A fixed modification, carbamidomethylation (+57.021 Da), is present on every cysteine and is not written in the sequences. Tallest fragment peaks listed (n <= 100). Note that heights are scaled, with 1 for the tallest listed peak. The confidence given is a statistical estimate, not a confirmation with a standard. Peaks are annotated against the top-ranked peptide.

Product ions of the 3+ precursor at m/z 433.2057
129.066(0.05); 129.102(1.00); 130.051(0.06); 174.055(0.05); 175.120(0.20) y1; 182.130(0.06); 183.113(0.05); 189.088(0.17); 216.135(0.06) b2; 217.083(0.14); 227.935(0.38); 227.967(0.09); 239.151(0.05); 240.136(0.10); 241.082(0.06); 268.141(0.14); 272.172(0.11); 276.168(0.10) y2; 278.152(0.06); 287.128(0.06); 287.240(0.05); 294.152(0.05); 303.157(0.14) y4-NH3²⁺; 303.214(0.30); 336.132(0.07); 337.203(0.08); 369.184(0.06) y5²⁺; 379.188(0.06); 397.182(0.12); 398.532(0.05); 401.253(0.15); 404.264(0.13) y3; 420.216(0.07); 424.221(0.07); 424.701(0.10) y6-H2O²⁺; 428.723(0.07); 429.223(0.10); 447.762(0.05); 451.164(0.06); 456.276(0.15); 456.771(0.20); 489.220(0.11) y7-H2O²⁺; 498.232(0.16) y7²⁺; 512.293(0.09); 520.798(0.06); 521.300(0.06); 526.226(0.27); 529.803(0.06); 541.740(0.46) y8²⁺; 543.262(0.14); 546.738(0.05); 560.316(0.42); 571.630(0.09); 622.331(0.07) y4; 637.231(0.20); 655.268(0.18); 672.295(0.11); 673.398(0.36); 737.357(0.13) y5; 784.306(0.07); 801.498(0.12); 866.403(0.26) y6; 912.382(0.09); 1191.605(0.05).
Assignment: SKSEEDW[+31.9898]KTR 90%
Molecular formula: C53H84N16O22
Share of listed intensity explained: 23%

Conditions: The study covers Mus musculus and Heterocephalus glaber. The study asks how naked mole-rat hearts handle glycogen under anoxia and whether amylase protein is present in naked mole-rat and mouse organs. Heart, liver and brain homogenates from both species were separated by SDS-PAGE, and bands in the expected amylase size ranges were excised and analysed by proteomics to verify amylase. Experimental condition: extract: in-gel tryptic digest. Protein digestion was performed with trypsin. Instrument used: Orbitrap Exploris 480. Fragmentation used: HCD.